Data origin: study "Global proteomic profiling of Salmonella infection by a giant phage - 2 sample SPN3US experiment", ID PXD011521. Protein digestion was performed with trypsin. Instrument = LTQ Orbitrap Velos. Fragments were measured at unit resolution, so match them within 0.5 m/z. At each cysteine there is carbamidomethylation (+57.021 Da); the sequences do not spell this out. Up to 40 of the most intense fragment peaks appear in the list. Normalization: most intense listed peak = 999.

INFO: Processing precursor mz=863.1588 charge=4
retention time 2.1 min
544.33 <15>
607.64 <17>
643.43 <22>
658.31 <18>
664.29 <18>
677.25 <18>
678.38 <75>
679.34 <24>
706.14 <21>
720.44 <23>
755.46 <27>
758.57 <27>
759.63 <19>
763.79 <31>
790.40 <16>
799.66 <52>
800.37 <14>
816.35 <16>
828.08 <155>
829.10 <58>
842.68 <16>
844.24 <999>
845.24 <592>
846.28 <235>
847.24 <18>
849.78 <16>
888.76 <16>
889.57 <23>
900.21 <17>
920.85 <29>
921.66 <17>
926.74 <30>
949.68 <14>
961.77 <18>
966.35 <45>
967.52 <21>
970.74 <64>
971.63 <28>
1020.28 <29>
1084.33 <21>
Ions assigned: 828.08 (y15^2); 970.74 (y18^2); 966.35 (b8); 1020.28 (y19^2); 720.44 (y12^2); 1084.33 (y20^2); 967.52 (b8 iso1)
Likeliest peptide: DQVDYMDVSTQQVVSVGASLIPFLEHDDANR at M+1
Confidence: moderate
Runners-up: -
Measured neutral mass: 3448.606 Da (M+1 peak)